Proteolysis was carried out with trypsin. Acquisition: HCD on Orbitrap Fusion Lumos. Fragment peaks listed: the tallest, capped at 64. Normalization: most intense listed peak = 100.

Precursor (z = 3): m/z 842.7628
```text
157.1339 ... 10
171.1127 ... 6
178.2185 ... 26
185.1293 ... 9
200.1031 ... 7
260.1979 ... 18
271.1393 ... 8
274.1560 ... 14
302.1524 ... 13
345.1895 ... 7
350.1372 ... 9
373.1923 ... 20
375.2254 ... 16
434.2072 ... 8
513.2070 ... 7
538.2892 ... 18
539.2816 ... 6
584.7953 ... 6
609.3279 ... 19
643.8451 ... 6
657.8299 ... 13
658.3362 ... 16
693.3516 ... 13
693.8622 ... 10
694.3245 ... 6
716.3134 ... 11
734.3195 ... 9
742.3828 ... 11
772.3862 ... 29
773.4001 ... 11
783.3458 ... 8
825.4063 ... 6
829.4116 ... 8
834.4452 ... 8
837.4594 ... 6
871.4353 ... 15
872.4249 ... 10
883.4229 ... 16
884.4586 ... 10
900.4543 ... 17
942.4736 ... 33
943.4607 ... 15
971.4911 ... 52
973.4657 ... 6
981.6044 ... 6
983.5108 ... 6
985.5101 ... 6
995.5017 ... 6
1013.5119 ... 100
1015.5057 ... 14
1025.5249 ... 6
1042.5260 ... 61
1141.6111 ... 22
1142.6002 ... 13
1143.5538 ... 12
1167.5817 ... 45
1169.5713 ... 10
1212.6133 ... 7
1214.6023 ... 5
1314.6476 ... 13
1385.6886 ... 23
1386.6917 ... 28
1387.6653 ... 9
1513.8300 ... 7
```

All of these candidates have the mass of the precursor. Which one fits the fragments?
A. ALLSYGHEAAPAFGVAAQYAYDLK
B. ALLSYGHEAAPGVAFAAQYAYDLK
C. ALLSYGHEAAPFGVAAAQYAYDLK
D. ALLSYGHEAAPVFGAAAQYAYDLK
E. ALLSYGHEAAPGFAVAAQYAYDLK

E
Per candidate, the matched b and y ions number 16 for A, 14 for B, 16 for C, 13 for D and 18 for E.

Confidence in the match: 99%
Fragment assignments: 157.1339: a2 | 171.1127: internal AV | 185.1293: b2 | 200.1031: internal AQ | 260.1979: y2 | 271.1393: internal AAQ | 302.1524: internal PGF | 350.1372: internal AYD | 375.2254: y3 | 434.2072: internal AAQY | 538.2892: y4 | 609.3279: y5 | 657.8299: b13 2+ | 658.3362: b13 2+ isotope | 693.3516: b14 2+ | 742.3828: b7 | 772.3862: y6 | 871.4353: b8 | 883.4229: y7-NH3 | 900.4543: y7 | 942.4736: b9 | 971.4911: y8 | 985.5101: a10 | 995.5017: b10-H2O | 1013.5119: b10 | 1042.5260: y9 | 1167.5817: b12 | 1314.6476: b13 | 1385.6886: b14 | 1386.6917: b14 isotope